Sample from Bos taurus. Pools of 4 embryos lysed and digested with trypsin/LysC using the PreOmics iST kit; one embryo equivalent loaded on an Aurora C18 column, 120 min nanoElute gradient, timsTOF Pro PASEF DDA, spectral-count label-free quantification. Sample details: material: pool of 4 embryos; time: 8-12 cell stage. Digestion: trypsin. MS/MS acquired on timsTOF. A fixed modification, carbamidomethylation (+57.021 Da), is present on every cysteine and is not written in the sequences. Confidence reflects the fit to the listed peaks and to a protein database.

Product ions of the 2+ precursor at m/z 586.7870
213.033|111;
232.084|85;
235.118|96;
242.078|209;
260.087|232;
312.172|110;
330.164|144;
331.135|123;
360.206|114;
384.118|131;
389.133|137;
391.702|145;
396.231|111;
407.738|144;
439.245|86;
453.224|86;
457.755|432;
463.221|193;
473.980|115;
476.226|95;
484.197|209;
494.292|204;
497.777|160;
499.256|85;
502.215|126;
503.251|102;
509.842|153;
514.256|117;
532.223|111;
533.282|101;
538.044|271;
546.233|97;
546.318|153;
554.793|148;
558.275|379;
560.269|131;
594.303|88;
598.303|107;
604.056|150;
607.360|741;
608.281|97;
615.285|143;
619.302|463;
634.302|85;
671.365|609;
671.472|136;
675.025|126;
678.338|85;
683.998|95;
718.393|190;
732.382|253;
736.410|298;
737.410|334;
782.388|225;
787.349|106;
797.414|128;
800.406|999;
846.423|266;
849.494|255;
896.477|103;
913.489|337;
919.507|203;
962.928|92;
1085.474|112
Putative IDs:
#1 DGSLELM[+15.9949]VHR [fairly confident]
Mods: oxidation on M7
Elemental formula: C48H81N15O17S
Error: -5.2 ppm
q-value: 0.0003
Protein: Lysosomal alpha-mannosidase (MAN2B1, Q29451)
Protein positions: 795-804
Taxon: Bos taurus
Precursor neutral mass: 1171.559 Da
Fragment assignments: 242.078 is b3-H2O, 260.087 is b3, 330.164 is int SLE, 391.702 is y6-H2O^2, 484.197 is b5-H2O, 502.215 is b5, 503.251 is int LELM[+15.9949], 554.793 is precursor-CH4SO^2, 558.275 is y4, 671.365 is y5, 736.410 is y6-CH4SO, 782.388 is y6-H2O, 800.406 is y6, 849.494 is y7-CH4SO, 913.489 is y7